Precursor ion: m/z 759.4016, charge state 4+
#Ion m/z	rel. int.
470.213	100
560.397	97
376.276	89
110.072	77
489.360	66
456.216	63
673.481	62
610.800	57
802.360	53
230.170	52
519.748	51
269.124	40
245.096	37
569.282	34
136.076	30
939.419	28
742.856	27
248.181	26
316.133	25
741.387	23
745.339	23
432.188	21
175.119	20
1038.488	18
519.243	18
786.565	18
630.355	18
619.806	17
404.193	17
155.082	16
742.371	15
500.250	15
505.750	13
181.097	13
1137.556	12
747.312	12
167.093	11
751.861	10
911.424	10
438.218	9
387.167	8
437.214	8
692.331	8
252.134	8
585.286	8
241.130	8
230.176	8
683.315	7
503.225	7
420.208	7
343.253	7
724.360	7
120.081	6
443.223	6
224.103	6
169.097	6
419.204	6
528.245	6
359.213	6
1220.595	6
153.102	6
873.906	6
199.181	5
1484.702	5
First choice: [+229.1629]-EC[+57.0215]PEGHVVTYTPM[+15.9949]APGNYLIAIK[+229.1629]
Confidence: 0.99
Modifications: a TMT 6/10/11-plex tag on the N-terminus, carbamidomethylation on C2, oxidation on M13 and a TMT 6/10/11-plex tag on K23
Calculated mass: 3033.5709 Da
Explained intensity: 75%
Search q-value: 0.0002
From protein: Filamin-C (FLNC, Q14315)
Organism: Homo sapiens
Residues whose order the peaks leave open: P3-E4, Y10-T11, P12-M13, A14-Y18
Explained peaks: 110.072 (immonium H); 136.076 (immonium Y); 155.082 (int. PG); 169.097 (int. AP); 230.170 (whole tag); 245.096 (int. PM[+15.9949]); 269.124 (int. PGN); 316.133 (int. PM[+15.9949]A); 359.213 (b1); 376.276 (y1); 432.188 (int. PGNY); 470.213 (b6(2+)); 489.360 (y2); 519.243 (b2); 519.748 (b7(2+)); 560.397 (y3); 569.282 (b8(2+)); 610.800 (b9-H2O(2+)); 619.806 (b9(2+)); 673.481 (y4); 692.331 (b10-H2O(2+)); 742.856 (b11-H2O(2+)); 745.339 (b4); 751.861 (b11(2+)); 786.565 (y5); 802.360 (b5); 873.906 (b13(2+)); 911.424 (a6); 939.419 (b6); 1038.488 (b7); 1137.556 (b8); 1220.595 (b9-H2O); 1484.702 (b11-H2O)

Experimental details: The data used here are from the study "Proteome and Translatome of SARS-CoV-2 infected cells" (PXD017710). Derived from Homo sapiens. Conditions of this sample: run type: fraction series; material: cells; fraction: 5. Protein cleavage by trypsin. Fragmentation by HCD; spectra measured on Q Exactive HF.